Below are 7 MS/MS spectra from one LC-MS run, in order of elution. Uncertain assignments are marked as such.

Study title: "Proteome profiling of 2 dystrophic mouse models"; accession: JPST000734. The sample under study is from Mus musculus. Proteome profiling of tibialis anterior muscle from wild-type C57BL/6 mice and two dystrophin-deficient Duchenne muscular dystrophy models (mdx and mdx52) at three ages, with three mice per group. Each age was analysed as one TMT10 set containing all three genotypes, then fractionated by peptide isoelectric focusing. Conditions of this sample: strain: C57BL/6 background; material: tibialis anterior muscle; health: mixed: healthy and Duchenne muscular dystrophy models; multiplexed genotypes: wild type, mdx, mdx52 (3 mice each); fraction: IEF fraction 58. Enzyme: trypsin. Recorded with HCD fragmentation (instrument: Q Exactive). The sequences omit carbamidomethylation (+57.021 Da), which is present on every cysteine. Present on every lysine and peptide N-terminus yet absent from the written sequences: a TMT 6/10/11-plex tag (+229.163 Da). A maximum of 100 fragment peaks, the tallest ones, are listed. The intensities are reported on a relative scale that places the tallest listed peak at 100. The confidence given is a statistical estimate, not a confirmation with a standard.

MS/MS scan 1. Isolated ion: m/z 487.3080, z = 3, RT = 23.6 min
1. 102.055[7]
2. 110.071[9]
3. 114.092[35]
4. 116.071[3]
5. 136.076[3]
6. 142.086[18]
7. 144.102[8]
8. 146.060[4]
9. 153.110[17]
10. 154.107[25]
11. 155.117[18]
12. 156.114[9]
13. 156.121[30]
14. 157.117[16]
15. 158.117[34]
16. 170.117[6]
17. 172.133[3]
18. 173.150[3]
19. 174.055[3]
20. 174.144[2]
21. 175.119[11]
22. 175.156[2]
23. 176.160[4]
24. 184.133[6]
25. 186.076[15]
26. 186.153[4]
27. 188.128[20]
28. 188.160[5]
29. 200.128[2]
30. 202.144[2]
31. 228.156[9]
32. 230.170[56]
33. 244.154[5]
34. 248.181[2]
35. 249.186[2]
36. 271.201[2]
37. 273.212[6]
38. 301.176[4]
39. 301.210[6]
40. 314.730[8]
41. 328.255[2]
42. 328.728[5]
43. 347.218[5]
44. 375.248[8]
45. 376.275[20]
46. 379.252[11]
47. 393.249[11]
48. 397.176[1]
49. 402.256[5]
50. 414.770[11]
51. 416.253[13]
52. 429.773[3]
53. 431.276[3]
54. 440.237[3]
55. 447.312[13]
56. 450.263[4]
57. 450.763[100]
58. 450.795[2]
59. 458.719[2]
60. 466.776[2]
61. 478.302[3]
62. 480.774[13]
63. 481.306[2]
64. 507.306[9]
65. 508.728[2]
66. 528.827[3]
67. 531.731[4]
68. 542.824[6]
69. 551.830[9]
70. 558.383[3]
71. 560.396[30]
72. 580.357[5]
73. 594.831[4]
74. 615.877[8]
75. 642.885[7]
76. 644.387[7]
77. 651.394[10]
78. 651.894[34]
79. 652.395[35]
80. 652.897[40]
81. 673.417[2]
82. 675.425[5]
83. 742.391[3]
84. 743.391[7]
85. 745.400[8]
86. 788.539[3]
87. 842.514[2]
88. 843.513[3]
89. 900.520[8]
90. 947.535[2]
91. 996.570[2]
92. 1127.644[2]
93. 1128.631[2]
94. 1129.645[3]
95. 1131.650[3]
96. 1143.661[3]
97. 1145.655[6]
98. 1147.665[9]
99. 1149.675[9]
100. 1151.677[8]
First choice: TKD[Dehydrated]DLAK (prob. 75%); or T[Dehydrated]KDDLAK (prob. 10%)
The peaks do not settle the modification site.
Protein: Myosin-2 (Myh2, G3UW82) | Protein positions: 866-872
Fragment ions (best match): [(230.170, "tag ion"), (376.275, "y1+"), (393.249, "b3++"), (447.312, "y2+"), (450.763, "b4++"), (481.306, "precursor-H2O+++"), (507.306, "b5++"), (542.824, "b6++"), (560.396, "y3+"), (675.425, "y4+"), (900.520, "b4+"), (996.570, "b5-NH3+")]

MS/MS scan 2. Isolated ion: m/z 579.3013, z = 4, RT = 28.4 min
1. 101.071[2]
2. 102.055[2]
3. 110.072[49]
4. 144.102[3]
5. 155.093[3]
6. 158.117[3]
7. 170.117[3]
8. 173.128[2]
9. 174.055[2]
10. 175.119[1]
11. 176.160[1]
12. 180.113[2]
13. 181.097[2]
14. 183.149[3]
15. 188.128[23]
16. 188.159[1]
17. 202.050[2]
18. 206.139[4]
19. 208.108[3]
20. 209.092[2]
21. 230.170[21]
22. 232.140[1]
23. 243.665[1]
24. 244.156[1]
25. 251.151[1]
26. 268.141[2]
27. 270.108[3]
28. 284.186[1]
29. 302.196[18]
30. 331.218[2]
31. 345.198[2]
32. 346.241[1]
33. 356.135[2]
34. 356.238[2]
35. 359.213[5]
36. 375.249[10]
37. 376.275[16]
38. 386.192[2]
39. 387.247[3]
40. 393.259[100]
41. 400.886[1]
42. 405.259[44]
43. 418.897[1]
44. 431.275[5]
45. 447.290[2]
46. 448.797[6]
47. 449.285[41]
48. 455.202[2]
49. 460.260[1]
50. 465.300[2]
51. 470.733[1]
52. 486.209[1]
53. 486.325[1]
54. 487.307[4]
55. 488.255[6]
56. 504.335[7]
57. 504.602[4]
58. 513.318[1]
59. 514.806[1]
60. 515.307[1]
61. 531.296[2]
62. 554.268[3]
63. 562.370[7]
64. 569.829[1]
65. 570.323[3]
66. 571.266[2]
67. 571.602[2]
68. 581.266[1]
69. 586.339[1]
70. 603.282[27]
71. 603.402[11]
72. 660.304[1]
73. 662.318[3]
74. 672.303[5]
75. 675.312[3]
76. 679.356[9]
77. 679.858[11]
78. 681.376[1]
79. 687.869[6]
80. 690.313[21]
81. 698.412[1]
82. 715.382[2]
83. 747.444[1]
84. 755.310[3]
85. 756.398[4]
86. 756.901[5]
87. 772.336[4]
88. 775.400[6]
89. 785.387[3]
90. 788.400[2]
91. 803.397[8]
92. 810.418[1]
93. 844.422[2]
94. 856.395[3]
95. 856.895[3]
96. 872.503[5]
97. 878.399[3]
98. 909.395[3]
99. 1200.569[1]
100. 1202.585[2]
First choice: EEDSLHW[Dioxidation]QRPGDVQK (prob. 85%)
Calculated monoisotopic mass: 2313.1755 Da | Error: +0.2 ppm | Protein: Pregnancy zone protein (Pzp, Q61838) | Protein positions: 1189-1203 | Order not fixed by the main ion series: W7-Q8, P10-D12
Fragment ions: [(101.071, "immonium Q"), (102.055, "immonium E"), (110.072, "immonium H"), (230.170, "tag ion"), (244.156, "y2-NH3++"), (270.108, "int(PGD)"), (331.218, "a1+"), (359.213, "b1+"), (376.275, "y1+"), (460.260, "a2+"), (470.733, "b6++"), (486.325, "y2-H2O+"), (487.307, "y2-NH3+"), (488.255, "b2+"), (504.335, "y2+"), (504.602, "y10+++"), (514.806, "y7++"), (515.307, "y7++ isotope"), (569.829, "y8-H2O++"), (570.323, "y8-NH3++"), (571.266, "b12+++"), (571.602, "b12+++ isotope"), (603.282, "b3+"), (603.402, "y3+"), (662.318, "a4+"), (672.303, "b4-H2O+"), (679.356, "y9-NH3++"), (679.858, "y9-NH3++ isotope"), (687.869, "y9++"), (690.313, "b4+"), (756.398, "y10++"), (756.901, "y10++ isotope"), (775.400, "a5+"), (785.387, "b5-H2O+"), (803.397, "b5+"), (856.395, "b12++"), (856.895, "b12++ isotope"), (872.503, "y6+")]

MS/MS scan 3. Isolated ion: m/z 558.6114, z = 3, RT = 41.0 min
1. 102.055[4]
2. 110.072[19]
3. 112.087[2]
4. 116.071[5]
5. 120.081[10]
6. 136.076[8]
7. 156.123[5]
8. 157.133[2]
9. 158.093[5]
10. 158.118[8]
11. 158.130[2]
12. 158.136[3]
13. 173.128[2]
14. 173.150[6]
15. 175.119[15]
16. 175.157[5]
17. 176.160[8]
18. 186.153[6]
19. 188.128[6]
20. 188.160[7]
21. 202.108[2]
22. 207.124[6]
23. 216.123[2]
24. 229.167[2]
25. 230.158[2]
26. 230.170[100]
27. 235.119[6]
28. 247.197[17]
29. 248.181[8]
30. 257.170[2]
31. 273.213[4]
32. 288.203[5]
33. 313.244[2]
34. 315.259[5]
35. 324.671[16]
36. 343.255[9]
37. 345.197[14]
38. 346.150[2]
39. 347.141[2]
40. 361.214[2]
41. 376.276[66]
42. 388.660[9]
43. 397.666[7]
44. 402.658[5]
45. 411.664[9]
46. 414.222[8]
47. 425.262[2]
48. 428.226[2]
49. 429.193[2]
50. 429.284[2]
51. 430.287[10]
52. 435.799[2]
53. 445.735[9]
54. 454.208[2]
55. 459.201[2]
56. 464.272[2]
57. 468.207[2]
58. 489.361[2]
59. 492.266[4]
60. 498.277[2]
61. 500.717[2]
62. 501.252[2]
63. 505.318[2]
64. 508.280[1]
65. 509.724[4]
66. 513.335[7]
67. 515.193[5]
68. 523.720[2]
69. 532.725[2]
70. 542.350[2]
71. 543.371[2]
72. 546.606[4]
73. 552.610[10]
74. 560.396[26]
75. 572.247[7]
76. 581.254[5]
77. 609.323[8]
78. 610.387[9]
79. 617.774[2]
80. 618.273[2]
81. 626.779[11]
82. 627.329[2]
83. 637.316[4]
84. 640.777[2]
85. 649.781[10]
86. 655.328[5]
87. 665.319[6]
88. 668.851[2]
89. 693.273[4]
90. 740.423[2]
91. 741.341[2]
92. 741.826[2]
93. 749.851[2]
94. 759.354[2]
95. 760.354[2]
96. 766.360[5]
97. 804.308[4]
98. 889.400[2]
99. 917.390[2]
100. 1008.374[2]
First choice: DFYELEPHK with a calcium ion in place of two protons (+37.947 Da); the site is not settled (prob. 90%)
Fragment ions: [(102.055, "immonium E"), (110.072, "immonium H"), (120.081, "immonium F"), (136.076, "immonium Y"), (230.170, "tag ion"), (257.170, "y2++"), (345.197, "b1+"), (361.214, "y4-H2O++"), (376.276, "y1+"), (464.272, "a2+"), (492.266, "b2+"), (501.252, "y6-H2O++"), (513.335, "y2+"), (552.610, "precursor-H2O+++"), (610.387, "y3+"), (627.329, "a3+"), (637.316, "b3-H2O+"), (640.777, "b8-H2O++"), (649.781, "b8++"), (655.328, "b3+"), (665.319, "y8++"), (804.308, "b4-H2O+"), (917.390, "b5-H2O+")]

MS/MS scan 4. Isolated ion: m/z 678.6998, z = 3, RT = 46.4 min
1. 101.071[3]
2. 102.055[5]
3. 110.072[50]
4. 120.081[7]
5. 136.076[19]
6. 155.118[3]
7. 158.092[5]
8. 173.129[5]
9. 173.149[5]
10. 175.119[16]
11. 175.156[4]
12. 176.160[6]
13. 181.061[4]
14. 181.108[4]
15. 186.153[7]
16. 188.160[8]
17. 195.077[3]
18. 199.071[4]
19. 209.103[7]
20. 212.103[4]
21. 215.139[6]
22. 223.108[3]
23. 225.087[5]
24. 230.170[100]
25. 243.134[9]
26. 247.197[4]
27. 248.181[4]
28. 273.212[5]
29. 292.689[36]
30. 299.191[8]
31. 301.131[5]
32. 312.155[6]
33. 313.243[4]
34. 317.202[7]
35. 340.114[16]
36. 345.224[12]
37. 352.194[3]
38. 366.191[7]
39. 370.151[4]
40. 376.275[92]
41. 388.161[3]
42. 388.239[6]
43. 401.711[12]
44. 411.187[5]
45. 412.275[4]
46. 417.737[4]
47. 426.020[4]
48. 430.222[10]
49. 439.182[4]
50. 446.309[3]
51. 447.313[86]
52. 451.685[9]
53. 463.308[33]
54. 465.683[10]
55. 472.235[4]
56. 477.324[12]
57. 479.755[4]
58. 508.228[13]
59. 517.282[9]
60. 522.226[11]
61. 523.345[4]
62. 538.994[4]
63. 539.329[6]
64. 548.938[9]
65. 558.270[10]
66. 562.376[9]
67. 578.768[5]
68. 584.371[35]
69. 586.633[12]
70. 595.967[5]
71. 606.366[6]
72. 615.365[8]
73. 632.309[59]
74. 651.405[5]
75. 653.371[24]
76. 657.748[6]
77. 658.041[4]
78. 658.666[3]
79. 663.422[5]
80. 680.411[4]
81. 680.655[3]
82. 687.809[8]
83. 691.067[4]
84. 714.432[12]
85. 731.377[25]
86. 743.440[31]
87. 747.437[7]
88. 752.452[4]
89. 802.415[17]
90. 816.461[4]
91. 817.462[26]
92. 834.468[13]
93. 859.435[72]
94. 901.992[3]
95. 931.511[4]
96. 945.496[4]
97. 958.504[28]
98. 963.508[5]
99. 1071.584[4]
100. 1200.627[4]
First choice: SAEDVAGVLESYHAK (prob. 99%)
Calculated monoisotopic mass: 2033.0835 Da | Error: -2.9 ppm | Protein: 3-hydroxyisobutyryl-CoA hydrolase, mitochondrial (Hibch, Q8QZS1) | Protein positions: 235-249 | Specificity: one end was not made by the enzyme | Order not fixed by the main ion series: none
Fragment ions: [(102.055, "immonium E"), (110.072, "immonium H"), (136.076, "immonium Y"), (181.108, "int(HA-CO)"), (209.103, "int(HA)"), (215.139, "int(LE-CO)"), (230.170, "tag ion"), (243.134, "int(LE)"), (292.689, "y3++"), (301.131, "int(YH)"), (317.202, "b1+"), (370.151, "int(SYH-H2O)"), (376.275, "y1+"), (388.161, "int(SYH)"), (388.239, "b2+"), (417.737, "y5++"), (447.313, "y2+"), (517.282, "b3+"), (584.371, "y3+"), (632.309, "b4+"), (731.377, "b5+"), (747.437, "y4+"), (802.415, "b6+"), (816.461, "y5-H2O+"), (834.468, "y5+"), (859.435, "b7+"), (945.496, "y6-H2O+"), (958.504, "b8+"), (963.508, "y6+"), (1071.584, "b9+"), (1200.627, "b10+")]

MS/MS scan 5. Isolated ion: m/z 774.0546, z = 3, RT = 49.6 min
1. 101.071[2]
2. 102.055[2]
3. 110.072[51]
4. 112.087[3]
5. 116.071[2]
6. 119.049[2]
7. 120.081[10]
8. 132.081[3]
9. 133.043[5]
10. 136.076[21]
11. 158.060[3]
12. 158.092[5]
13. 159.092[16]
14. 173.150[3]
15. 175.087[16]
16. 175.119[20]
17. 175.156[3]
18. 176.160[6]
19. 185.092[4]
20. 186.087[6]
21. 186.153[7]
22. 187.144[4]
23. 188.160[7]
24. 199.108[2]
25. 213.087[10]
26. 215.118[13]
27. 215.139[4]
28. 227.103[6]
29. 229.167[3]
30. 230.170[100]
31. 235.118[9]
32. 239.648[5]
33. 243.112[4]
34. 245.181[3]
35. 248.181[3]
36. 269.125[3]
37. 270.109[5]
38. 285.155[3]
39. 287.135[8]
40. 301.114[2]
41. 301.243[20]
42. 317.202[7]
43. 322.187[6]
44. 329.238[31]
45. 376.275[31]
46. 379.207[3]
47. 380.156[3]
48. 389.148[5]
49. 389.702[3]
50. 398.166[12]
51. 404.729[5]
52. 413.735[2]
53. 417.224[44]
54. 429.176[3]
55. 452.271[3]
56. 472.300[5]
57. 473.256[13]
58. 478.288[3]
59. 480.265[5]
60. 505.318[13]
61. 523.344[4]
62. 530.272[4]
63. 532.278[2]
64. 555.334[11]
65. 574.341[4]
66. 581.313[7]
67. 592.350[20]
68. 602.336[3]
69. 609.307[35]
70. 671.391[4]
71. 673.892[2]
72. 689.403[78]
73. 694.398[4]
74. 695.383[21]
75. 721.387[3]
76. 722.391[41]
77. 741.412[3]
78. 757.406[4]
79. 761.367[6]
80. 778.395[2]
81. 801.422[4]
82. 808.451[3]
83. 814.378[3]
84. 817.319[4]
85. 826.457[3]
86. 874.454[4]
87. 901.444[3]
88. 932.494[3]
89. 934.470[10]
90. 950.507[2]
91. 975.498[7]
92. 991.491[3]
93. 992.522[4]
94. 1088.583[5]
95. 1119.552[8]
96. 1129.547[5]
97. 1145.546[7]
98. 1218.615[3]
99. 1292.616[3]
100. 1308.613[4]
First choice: VPEW[Oxidation]CLDYWHPSEK (prob. 45%); or VPEWCLDYW[Oxidation]HPSEK (prob. 30%)
The peaks do not settle the modification site.
Fragment ions (best match): [(102.055, "immonium E"), (110.072, "immonium H"), (133.043, "immonium C(cam)"), (136.076, "immonium Y"), (159.092, "immonium W"), (230.170, "tag ion"), (301.243, "a1+"), (329.238, "b1+"), (376.275, "y1+"), (389.148, "int(CLD)"), (404.729, "y5-H2O++"), (413.735, "y5++"), (429.176, "int(PEW[Oxidation])"), (505.318, "y2+"), (555.334, "b3+"), (574.341, "y3-H2O+"), (592.350, "y3+"), (671.391, "y4-H2O+"), (689.403, "y4+"), (757.406, "b4+"), (808.451, "y5-H2O+"), (817.319, "int(PEW[Oxidation]CLD)"), (826.457, "y5+"), (1145.546, "b7+"), (1308.613, "b8+")]

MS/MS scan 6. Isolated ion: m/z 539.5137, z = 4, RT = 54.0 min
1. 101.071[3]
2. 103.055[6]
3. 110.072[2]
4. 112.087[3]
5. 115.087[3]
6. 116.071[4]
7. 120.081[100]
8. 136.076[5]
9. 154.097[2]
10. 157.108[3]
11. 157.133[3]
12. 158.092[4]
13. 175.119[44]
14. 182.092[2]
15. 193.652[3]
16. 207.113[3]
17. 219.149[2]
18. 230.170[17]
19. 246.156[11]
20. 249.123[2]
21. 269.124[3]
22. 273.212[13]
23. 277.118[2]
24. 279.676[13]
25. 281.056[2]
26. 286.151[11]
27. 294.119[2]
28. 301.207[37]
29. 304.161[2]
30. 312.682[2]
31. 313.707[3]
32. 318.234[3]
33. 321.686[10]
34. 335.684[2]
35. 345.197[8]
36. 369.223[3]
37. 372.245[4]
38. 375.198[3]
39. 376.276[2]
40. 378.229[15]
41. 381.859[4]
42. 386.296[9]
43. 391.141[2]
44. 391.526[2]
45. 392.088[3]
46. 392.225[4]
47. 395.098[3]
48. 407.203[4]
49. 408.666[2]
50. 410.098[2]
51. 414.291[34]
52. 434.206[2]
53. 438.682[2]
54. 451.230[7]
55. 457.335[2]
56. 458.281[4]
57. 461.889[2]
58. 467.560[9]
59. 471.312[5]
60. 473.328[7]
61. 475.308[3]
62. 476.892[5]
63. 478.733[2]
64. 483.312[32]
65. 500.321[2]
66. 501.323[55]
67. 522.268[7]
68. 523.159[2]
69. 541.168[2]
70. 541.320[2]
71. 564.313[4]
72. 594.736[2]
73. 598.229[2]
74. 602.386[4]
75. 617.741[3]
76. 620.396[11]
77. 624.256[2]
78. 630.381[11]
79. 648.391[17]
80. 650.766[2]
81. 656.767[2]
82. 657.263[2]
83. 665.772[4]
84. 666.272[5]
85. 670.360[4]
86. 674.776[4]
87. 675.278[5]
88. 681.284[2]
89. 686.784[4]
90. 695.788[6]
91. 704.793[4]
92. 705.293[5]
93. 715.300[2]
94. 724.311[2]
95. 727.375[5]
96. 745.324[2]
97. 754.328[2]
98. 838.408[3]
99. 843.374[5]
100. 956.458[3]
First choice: AISFVGSNQAGEYIFER with a calcium ion in place of two protons (+37.947 Da) (unlocalised) (prob. 90%)
Protein: Methylmalonate-semialdehyde/malonate-semialdehyde dehydrogenase [acylating], mitochondrial (Aldh6a1, Q9EQ20) | Protein positions: 256-272
Fragment ions: [(101.071, "immonium Q"), (112.087, "immonium R-NH3"), (120.081, "immonium F"), (136.076, "immonium Y"), (157.108, "y1-H2O+"), (158.092, "y1-NH3+"), (175.119, "y1+"), (230.170, "tag ion"), (249.123, "int(FE-CO)"), (273.212, "a1+"), (277.118, "int(FE)"), (286.151, "y2-H2O+"), (301.207, "b1+"), (304.161, "y2+"), (386.296, "a2+"), (414.291, "b2+"), (434.206, "y3-NH3+"), (438.682, "y6-H2O++"), (451.230, "y3+"), (473.328, "a3+"), (483.312, "b3-H2O+"), (501.323, "b3+"), (564.313, "y4+"), (620.396, "a4+"), (624.256, "y10-NH3++"), (630.381, "b4-H2O+"), (648.391, "b4+"), (695.788, "y12-H2O++"), (704.793, "y12++"), (705.293, "y12++ isotope"), (727.375, "y5+"), (745.324, "y13-H2O++"), (754.328, "y13++")]

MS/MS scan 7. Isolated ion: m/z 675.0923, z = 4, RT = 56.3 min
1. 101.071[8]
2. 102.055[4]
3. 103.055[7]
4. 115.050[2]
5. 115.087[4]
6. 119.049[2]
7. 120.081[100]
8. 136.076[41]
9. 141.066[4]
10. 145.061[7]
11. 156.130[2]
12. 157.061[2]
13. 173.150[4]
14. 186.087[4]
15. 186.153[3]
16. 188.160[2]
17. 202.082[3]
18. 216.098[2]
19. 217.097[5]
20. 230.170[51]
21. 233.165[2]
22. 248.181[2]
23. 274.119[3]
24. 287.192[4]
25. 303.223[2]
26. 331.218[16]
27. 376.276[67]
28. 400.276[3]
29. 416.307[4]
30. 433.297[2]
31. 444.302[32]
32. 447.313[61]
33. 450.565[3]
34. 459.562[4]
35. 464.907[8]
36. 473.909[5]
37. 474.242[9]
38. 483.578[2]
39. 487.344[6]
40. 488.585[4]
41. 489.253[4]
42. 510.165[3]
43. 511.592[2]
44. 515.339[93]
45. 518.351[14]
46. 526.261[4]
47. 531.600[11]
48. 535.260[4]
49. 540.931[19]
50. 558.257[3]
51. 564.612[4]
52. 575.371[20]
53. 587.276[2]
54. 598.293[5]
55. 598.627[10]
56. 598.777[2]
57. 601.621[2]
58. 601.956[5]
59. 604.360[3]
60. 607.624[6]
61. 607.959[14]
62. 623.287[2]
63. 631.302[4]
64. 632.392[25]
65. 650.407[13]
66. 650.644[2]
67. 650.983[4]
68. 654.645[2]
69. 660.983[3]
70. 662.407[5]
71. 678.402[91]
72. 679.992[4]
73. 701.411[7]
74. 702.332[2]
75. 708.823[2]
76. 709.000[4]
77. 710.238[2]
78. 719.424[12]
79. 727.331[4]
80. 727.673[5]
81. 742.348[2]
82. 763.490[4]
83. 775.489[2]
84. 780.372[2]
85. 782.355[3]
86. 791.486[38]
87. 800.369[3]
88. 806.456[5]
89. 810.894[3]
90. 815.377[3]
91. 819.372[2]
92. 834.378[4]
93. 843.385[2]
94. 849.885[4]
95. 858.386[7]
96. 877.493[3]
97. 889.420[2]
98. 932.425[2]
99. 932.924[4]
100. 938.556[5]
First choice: TLAYLFSGAQTAEAEASSGGAAK with a calcium ion in place of two protons (+37.947 Da) (unlocalised) (prob. 90%)
Protein: Myosin-2 (Myh2, G3UW82) | Protein positions: 619-641
Fragment ions: [(101.071, "immonium Q"), (102.055, "immonium E"), (115.050, "int(GG)"), (120.081, "immonium F"), (136.076, "immonium Y"), (145.061, "int(SG)"), (186.087, "int(GGA)"), (202.082, "int(SGG)"), (216.098, "int(SGA)"), (230.170, "tag ion"), (303.223, "a1+"), (331.218, "b1+"), (376.276, "y1+"), (416.307, "a2+"), (444.302, "b2+"), (447.313, "y2+"), (487.344, "a3+"), (515.339, "b3+"), (518.351, "y3+"), (575.371, "y4+"), (632.392, "y5+"), (650.407, "a4+"), (678.402, "b4+"), (701.411, "y6-H2O+"), (708.823, "y13++"), (719.424, "y6+"), (763.490, "a5+"), (791.486, "b5+"), (806.456, "y7+"), (877.493, "y8+"), (938.556, "b6+")]